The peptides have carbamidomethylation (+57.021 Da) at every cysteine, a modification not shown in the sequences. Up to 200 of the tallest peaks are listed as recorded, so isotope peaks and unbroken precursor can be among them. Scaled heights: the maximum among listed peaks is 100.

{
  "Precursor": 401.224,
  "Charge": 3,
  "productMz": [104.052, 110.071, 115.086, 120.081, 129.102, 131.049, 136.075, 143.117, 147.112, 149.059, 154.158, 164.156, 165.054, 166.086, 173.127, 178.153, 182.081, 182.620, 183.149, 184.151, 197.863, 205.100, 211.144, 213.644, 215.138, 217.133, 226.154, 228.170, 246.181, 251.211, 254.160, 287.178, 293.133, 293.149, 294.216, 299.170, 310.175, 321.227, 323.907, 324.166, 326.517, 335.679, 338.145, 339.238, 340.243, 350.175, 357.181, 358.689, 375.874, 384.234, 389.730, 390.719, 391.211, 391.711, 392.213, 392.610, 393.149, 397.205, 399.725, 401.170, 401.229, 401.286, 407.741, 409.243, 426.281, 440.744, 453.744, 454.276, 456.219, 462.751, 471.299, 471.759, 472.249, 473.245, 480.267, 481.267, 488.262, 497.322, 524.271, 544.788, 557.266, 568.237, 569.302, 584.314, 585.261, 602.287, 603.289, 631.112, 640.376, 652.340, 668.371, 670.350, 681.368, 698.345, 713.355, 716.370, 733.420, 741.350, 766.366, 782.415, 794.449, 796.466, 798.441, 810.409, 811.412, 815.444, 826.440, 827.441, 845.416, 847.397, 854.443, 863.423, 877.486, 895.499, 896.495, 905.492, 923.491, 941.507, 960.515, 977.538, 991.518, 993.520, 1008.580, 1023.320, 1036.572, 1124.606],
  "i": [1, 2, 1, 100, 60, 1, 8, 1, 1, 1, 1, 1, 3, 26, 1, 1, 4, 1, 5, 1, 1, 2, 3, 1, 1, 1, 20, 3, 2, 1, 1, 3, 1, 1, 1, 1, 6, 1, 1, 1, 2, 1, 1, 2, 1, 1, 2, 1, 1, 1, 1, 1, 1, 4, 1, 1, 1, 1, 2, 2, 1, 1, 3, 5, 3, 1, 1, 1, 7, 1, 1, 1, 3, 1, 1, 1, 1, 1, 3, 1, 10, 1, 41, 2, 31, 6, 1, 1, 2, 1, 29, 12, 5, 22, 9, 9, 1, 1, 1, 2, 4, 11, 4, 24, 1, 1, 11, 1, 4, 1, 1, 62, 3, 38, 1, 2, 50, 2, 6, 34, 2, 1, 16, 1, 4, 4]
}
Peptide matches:
* LPKPSRDELF | 98%
Chemical formula: C55H88N14O16
Calculated monoisotopic mass: 1200.6503 Da
Bond coverage: 7 of 9
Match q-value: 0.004
Observed mass: 1200.650 Da
Annotation: [(120.081, "Imm-F"), (863.423, "y7"), (923.491, "b8"), (895.499, "a8"), (585.261, "internal PSRDE"), (166.086, "y1"), (698.345, "internal PSRDEL"), (1008.580, "a9"), (456.219, "internal PSRD"), (681.368, "internal PKPSRD"), (183.149, "a2"), (794.449, "b7"), (1036.572, "b9"), (845.416, "y7-H2O"), (211.144, "b2"), (339.238, "b3"), (991.518, "y8"), (896.495, "a8 13C"), (544.788, "y9^2+"), (766.366, "y6"), (321.227, "b3-H2O"), (184.151, "a2 13C"), (340.243, "b3 13C")]

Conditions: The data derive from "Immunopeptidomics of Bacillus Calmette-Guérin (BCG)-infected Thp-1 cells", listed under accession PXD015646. Sample conditions: organism: Homo sapiens infected with Mycobacterium bovis BCG; strain: THP-1; material: macrophage-like cells (PMA-differentiated); treatment: infection with BCG-GFP; extract: HLA class I-bound peptides (W6/32 immunoprecipitation); fraction: pooled even HPLC fractions. There was no protease digestion in this experiment. Source instrument: Orbitrap Fusion Lumos.